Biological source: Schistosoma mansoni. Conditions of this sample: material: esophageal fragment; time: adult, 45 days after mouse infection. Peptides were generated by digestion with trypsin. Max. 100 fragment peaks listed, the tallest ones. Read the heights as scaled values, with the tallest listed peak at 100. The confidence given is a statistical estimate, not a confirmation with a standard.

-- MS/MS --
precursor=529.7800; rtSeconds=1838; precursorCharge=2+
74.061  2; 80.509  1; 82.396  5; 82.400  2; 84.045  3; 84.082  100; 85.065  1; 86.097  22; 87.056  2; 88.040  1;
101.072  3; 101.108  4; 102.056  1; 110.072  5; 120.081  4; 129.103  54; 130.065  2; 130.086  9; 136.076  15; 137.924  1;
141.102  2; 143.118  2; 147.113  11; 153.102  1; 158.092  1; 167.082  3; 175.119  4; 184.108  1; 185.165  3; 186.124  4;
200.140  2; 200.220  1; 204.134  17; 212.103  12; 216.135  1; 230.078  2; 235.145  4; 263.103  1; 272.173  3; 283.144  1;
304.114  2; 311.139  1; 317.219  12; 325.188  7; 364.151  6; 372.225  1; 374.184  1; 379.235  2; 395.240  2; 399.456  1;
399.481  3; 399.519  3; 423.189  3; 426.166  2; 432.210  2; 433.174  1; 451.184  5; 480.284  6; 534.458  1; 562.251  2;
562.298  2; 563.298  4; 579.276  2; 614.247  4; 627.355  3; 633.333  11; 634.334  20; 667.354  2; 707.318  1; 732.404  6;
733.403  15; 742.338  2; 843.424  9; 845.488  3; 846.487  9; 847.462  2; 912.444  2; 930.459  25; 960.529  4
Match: KSTDFYLGK - near certain, 99%
PTMs: none
Molecular formula: C49H75N11O15
Theoretical neutral mass: 1057.5444 Da
Precursor error: +1.0 ppm
Matched intensity: 65%
Bond coverage: 7 of 8
Protein match: Large ribosomal subunit protein eL33 (G4LY60)
Species: Schistosoma mansoni
Residues the ladder does not order: T3-D4
Fragment annotation: 84.082 (immonium K-NH3), 129.103 (y1-H2O), 930.459 (y8), 86.097 (immonium L/I), 204.134 (y2), 136.076 (immonium Y), 317.219 (y3), 147.113 (y1), 130.086 (y1-NH3), 843.424 (y7), 480.284 (y4), 364.151 (internal TDF), 451.184 (internal STDF), 186.124 (y2-H2O), 101.108 (a1), 120.081 (immonium F), 627.355 (y5), 304.114 (internal STD), 742.338 (b6), 432.210 (b4), 426.166 (internal DFY), 562.251 (b5-NH3), 912.444 (b8), 74.061 (immonium T), 579.276 (b5), 88.040 (immonium D), 216.135 (b2)